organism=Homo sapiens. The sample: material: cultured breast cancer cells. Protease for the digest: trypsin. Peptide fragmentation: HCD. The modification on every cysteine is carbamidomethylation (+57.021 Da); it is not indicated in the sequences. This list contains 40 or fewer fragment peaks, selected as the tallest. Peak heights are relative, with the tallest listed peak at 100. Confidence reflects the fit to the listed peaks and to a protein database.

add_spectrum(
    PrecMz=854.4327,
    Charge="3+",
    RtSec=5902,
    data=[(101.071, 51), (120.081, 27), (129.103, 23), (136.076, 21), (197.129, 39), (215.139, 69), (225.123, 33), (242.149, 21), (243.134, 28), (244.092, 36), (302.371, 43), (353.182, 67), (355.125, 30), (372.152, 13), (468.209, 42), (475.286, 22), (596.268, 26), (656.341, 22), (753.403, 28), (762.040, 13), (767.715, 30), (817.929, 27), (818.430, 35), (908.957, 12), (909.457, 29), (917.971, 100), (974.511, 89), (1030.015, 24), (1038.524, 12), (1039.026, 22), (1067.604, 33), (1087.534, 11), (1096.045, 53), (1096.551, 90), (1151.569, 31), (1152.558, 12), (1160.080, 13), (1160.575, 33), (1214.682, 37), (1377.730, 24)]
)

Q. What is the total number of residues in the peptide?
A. 21 residues in total.

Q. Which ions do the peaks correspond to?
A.
- 475.286: y(4)
- 1067.604: y(9)
- 1214.682: y(10) +F
- 1377.730: y(11) +Y
- 753.403: y(12)^2 +Q
- 817.929: y(13)^2 +E
- 917.971: y(15)^2 +EA
- 974.511: y(16)^2 +L
- 1038.524: y(17)^2 +Q
- 1096.045: y(18)^2 +D
- 1160.080: y(19)^2 +Q
- 243.134: b(2) +EL
- 129.103: y(1)-H2O
- 908.957: y(15)-H2O^2
- 909.457: y(15)-NH3^2
- 1030.015: y(17)-NH3^2
- 1087.534: y(18)-NH3^2
- 1151.569: y(19)-NH3^2
- 225.123: b(2)-H2O
- 353.182: b(3)-H2O
- 468.209: b(4)-H2O
- 596.268: b(5)-H2O
- 215.139: a(2)
- 242.149: LQ internal
- 244.092: QD internal
- 372.152: QDQ internal
- 101.071: immonium Q
- 120.081: immonium F
- 136.076: immonium Y
- 818.430: y(13)^2 M+1
- 1039.026: y(17)^2 M+1
- 1096.551: y(18)^2 M+1
- 1160.575: y(19)^2 M+1

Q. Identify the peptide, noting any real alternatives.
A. ELQDQLEAEQYFSTLYKTQVK (99%)

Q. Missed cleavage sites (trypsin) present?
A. Yes, 1: after K17.